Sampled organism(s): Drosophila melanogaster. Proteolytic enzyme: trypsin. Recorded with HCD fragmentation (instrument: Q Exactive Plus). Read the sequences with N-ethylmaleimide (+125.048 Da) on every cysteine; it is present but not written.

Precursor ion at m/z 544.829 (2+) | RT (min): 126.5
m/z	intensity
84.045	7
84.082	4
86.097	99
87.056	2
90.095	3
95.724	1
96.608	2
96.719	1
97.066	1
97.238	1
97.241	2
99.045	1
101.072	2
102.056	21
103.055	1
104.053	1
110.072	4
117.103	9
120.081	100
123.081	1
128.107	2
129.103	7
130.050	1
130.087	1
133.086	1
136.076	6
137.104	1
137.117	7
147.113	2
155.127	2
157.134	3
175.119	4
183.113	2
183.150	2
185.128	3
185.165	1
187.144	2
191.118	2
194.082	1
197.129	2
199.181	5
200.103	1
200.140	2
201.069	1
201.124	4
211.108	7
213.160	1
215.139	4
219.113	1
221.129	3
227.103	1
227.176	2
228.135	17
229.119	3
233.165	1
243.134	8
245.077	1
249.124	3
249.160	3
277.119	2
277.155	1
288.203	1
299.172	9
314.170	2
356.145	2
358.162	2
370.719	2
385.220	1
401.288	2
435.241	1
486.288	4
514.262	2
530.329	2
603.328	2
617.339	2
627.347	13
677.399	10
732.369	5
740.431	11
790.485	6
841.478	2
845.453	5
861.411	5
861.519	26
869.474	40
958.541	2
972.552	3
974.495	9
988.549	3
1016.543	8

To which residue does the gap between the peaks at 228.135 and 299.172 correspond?
The separation is 71.037, consistent with alanine (A) at residue mass 71.037.

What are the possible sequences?
VQAIFELLR (99%)

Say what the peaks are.
imm(E-H2O) (84.045), imm(L/I) (86.097), imm(Q) (101.072), imm(E) (102.056), imm(F) (120.081), internal-AI-CO (157.134), y1 (175.119), internal-AI (185.128), internal-LL-CO (199.181), internal-QA (200.103), a2 (200.140), b2-NH3 (211.108), internal-EL-CO (215.139), internal-LL (227.176), b2 (228.135), internal-EL (243.134), internal-FE-CO (249.124), internal-FE (277.119), y2 (288.203), b3 (299.172), y3 (401.288), y8-H2O++ (486.288), y4 (530.329), y5 (677.399), y6 (790.485), y7 (861.519), y8-NH3 (972.552)